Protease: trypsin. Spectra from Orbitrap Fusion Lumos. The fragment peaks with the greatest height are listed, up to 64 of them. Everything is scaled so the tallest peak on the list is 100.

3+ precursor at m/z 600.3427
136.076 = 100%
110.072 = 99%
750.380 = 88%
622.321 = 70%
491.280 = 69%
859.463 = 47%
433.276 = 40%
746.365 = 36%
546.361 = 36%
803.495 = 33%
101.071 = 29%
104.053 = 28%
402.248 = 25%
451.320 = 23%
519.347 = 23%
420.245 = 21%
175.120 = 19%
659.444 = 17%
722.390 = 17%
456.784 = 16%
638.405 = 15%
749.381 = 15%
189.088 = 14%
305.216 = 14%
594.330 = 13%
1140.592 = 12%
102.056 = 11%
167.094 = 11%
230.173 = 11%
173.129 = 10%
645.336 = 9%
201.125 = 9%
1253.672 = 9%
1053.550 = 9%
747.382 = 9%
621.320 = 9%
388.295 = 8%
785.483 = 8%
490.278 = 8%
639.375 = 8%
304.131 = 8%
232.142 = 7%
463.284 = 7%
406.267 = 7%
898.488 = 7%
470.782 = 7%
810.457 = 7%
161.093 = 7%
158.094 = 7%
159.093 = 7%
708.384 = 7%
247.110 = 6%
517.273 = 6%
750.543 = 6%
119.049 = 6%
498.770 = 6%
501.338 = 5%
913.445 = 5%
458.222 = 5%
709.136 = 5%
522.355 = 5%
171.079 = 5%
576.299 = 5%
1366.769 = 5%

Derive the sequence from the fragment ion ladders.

The precursor at m/z 600.3427, charge 3+, has a neutral mass of 1798.006 Da.

y series from the C-terminal end, starting value H2O + H+ (19.018):
y1 175.120: +156.102 = R
y3 402.248: +227.128 = tentatively A + R, or L/I + N, or Q + V, order unknown
y4 517.273: +115.025 = D
y5 645.336: +128.063 = Q
y7 859.463: +214.127 = tentatively L/I + T, order unknown
y9 1053.550: +194.087 = tentatively G + H, or P + P, order unknown
y10 1140.592: +87.042 = S
y11 1253.672: +113.080 = L/I
y12 1366.769: +113.097 = L/I
Remaining mass between the last y ion and MH+: 432.24 = Q with the terminal +304.21

b series read N-terminus first; origin at a proton (1.007):
b1 433.276: +432.269 = Q with the terminal +304.21
b2 546.361: +113.085 = L/I
b3 659.444: +113.083 = L/I
b5 803.495: +144.051 = tentatively G + S, order unknown

The complement of y 1053.550 lies 57.02 from b 803.495: G
The complement of y 859.463 lies 137.06 from b 803.495: H

That gives [+304.2071]-QLLSGH[214.127]QD[227.128]R; these steps do not settle the rest. Read L as L or I.

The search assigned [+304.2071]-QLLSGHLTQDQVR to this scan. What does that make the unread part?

214.127: LT, 214.132 by calculation
227.128: QV, 227.127 by calculation
Calculated mass 1798.002 Da; observed 1798.006 Da.

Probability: 99%
Fragment matches:
175.120 → y1
402.248 → y3
517.273 → y4
645.336 → y5
859.463 → y7
498.770 → y8²⁺
1053.550 → y9
1140.592 → y10
1253.672 → y11
1366.769 → y12
433.276 → b1
546.361 → b2
659.444 → b3
803.495 → b5
470.782 → b6²⁺
158.094 → y1-NH3
785.483 → b5-H2O
594.330 → parent-H2O³⁺
101.071 → Imm-Q
110.072 → Imm-H
305.216 → tag ion